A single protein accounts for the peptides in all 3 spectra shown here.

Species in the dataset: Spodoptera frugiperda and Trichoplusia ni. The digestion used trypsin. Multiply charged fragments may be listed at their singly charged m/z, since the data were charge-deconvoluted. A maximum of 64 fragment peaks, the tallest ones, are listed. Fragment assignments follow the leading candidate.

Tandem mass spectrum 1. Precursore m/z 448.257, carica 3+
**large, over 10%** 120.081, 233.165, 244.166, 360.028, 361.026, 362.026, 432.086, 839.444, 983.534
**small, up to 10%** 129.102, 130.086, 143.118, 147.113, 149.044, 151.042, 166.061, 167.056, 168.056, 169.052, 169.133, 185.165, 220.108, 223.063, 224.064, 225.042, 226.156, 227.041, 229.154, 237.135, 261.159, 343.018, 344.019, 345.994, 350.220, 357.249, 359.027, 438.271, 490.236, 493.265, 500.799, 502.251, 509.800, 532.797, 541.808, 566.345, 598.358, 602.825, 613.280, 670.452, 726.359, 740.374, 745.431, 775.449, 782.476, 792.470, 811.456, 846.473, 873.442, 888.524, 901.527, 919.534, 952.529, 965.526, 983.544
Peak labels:
120.081 imm F
129.102 y1-H2O
130.086 y1-NH3
147.113 y1
226.156 y2-H2O
233.165 a2
244.166 y2
261.159 b2
350.220 int LVH
357.249 y3
490.236 int TM(ox)QL
532.797 y9-H2O++
541.808 y9++
566.345 y10-CH4SO++
598.358 y10++
745.431 y6
782.476 y7-CH4SO
846.473 y7
873.442 b7
919.534 y8-CH4SO
965.526 y8-H2O
983.534 y8
Candidate: FLVHTM(ox)QLLPK
Confidence: firm
Other contenders: nothing close

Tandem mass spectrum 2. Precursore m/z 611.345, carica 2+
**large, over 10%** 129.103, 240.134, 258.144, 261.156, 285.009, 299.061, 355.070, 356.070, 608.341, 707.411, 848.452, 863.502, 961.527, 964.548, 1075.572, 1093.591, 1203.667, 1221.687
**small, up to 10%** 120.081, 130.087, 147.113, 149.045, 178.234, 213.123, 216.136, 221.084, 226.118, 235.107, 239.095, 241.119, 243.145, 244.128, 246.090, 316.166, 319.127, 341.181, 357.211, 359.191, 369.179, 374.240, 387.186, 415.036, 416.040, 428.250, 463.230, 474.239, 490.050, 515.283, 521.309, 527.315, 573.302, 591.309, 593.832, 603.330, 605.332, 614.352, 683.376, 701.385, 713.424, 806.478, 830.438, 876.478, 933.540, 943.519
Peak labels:
120.081 imm F
129.103 y1-H2O
130.087 y1-NH3
147.113 y1
235.107 int SF
240.134 b2-H2O
241.119 b2-NH3
243.145 y2-H2O
244.128 y2-NH3
258.144 b2
261.156 y2
341.181 b3-H2O
357.211 y3-NH3
359.191 b3
374.240 y3
387.186 int ETGV
515.283 b5
521.309 y4
591.309 y5-NH3
608.341 y5
614.352 b6
683.376 b7-H2O
701.385 b7
707.411 y6
806.478 y7
830.438 b8-H2O
848.452 b8
863.502 y8
943.519 b9-H2O
964.548 y9
1075.572 b10
1093.591 y10
1221.687 precursor
Candidate: KETGVVSFINK
Confidence: firm
Other contenders: nothing close

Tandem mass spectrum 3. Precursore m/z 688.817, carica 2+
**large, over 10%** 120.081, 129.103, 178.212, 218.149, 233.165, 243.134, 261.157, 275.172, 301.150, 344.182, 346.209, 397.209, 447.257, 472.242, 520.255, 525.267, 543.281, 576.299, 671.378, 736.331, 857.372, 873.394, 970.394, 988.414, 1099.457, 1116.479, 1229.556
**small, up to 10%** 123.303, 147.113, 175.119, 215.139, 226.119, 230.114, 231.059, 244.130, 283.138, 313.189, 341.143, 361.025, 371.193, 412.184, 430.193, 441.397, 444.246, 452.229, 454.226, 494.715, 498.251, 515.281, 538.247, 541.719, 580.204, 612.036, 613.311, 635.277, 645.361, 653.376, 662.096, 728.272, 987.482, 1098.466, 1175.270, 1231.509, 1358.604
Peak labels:
120.081 imm F
129.103 y1-H2O
147.113 y1
233.165 a2
244.130 y2-NH3
261.157 b2
494.715 b8++
520.255 y4
635.277 y5
736.331 y6
857.372 b7
873.394 y7
970.394 b8-H2O
988.414 b8
1098.466 b9-H2O
1099.457 b9-NH3
1116.479 b9
1229.556 y10
Candidate: FLQDHTDMQNK
Confidence: firm
Other contenders: nothing close

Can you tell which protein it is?
Tripeptidyl-peptidase 2 (LOC113501996, A0A7E5WG84, Trichoplusia ni).

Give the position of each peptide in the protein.
KETGVVSFINK (86-96), FLQDHTDMQNK (634-644), FLVHTMQLLPK (776-786).

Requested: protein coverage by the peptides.
2% of the sequence (33 out of 1334 residues).